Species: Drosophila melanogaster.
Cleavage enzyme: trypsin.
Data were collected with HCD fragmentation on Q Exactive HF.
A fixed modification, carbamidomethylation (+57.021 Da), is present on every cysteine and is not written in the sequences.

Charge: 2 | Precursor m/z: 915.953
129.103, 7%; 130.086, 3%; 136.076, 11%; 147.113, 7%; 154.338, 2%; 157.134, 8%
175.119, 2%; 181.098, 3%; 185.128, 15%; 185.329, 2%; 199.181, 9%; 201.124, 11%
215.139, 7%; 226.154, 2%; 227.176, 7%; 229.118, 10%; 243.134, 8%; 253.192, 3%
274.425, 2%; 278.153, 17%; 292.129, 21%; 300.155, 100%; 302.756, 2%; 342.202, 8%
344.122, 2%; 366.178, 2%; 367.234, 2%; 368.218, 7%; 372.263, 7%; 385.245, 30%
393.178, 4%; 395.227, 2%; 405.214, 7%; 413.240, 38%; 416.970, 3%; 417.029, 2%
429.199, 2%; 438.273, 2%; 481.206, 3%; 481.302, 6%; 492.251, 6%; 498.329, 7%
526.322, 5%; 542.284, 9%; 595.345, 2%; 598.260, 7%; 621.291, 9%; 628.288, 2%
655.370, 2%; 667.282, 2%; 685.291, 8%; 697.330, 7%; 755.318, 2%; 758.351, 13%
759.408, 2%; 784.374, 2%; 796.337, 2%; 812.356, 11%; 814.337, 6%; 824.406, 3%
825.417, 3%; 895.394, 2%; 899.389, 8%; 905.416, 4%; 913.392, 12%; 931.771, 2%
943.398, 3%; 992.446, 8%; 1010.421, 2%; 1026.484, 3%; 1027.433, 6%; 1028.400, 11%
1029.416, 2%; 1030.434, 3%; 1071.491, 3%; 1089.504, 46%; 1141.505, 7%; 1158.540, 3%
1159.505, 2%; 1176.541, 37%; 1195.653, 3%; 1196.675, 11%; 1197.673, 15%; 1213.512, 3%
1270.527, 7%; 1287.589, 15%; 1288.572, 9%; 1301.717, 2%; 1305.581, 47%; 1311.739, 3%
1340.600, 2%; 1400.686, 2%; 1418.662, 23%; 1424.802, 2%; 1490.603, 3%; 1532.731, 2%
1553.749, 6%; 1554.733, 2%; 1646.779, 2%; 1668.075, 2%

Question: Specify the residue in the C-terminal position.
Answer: K = lysine.

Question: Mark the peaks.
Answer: 147.113 (y1), 278.153 (y2), 393.178 (y3), 492.251 (y4), 621.291 (y5), 758.351 (y6), 905.416 (y7), 992.446 (y8), 1089.504 (y9), 1176.541 (y10), 1305.581 (y11), 1418.662 (y12), 1646.779 (y14), 185.128 (b2), 300.155 (b3), 413.240 (b4), 526.322 (b5), 655.370 (b6), 1553.749 (b14), 129.103 (y1-H2O), 130.086 (y1-NH3), 1071.491 (y9-H2O), 1158.540 (y10-H2O), 1159.505 (y10-NH3), 395.227 (b4-H2O), 157.134 (a2), 385.245 (a4), 498.329 (a5), 199.181 (int(LI-CO)), 201.124 (int(DL-CO)), 227.176 (int(LI)), 229.118 (int(DL)), 366.178 (int(HEV)), 481.206 (int(HEVD)), 598.260 (int(PSFHE)), 697.330 (int(PSFHEV))

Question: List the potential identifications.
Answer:
1. LADLIESPSFHEVDMK (confident)
Looks chimeric with: EIVGYGWNGTACYADR (2+, m/z 916.41): 175.119 (y1), 243.134 (b2), 342.202 (b3), 755.318 (y6), 1027.433 (y9), 1213.512 (y10), 1270.527 (y11), 1490.603 (y13)